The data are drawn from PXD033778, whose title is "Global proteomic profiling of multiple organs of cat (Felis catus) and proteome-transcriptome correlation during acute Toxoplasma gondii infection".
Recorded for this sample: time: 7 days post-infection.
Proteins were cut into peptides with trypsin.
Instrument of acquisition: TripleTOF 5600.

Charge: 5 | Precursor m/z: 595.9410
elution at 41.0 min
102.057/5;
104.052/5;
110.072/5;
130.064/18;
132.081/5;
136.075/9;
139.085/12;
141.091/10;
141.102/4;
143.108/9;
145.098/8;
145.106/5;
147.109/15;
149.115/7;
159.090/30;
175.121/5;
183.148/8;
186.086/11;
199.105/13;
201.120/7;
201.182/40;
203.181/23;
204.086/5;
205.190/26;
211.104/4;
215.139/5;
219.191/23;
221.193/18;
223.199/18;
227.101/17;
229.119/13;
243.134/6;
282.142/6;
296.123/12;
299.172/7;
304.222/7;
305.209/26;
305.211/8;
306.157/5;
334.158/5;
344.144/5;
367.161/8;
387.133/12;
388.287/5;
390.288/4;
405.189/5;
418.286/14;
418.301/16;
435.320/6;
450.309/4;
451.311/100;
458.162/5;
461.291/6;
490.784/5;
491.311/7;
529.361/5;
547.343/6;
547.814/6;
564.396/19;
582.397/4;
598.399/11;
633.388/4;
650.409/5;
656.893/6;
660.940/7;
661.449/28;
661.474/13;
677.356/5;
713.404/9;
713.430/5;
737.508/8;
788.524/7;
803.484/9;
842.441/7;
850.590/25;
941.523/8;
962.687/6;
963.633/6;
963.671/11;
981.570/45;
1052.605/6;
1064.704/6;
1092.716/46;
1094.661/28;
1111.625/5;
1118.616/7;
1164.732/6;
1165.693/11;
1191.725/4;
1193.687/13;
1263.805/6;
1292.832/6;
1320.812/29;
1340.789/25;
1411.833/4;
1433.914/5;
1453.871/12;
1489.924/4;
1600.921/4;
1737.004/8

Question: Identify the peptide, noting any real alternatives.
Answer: (itraq8)-K(itraq8)EDLVFIFWAPEC(cam)APLK(itraq8), 0.99

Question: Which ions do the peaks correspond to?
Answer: y(1) at 451.311 | y(2) at 564.396 | y(3) at 661.449 | y(7) at 1118.616 | y(13)^2 at 941.523 | b(1) at 737.508 | b(3) at 981.570 | b(4) at 1094.661 | b(6) at 1340.789 | b(7) at 1453.871 | b(8) at 1600.921 | int FWA at 405.189 | imm. W at 159.090 | cleaved tag at 305.209